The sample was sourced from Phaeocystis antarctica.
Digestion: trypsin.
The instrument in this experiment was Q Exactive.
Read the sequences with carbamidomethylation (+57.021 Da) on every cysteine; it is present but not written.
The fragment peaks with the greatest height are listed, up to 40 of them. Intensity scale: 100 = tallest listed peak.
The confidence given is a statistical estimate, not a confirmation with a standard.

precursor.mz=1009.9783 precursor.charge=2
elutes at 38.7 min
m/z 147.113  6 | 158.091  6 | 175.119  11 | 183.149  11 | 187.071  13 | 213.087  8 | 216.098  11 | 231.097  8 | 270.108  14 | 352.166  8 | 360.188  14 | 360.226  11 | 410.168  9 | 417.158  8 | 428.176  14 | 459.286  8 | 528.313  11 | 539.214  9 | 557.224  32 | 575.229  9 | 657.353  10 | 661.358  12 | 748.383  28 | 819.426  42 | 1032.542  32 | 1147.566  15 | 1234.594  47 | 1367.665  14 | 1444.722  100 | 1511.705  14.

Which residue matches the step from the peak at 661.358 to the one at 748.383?
The gap amounts to 87.025; the matching residue is serine (S) at residue mass 87.032.

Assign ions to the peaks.
y1 +K 147.11, y3 +NV 360.23, y4 +V 459.29, y6 +SD 661.36, y7 +S 748.38, y8 +A 819.43, y11 +GGV 1032.54, y12 +D 1147.57, y13 +S 1234.59, y15 +PI 1444.72, b3 +SAG 216.10, b6 +ETE 575.23, b5-H2O 428.18, b6-H2O 557.22, internal GE 187.07, internal ET-H2O 213.09, internal ET 231.10

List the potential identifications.
SAGETEPISDGGVASSDVNVK (very strong, 99%)

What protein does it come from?
PPM-type phosphatase domain-containing protein (PANT1444_LOCUS18515, A0A7S0ND31), residues 27 to 47.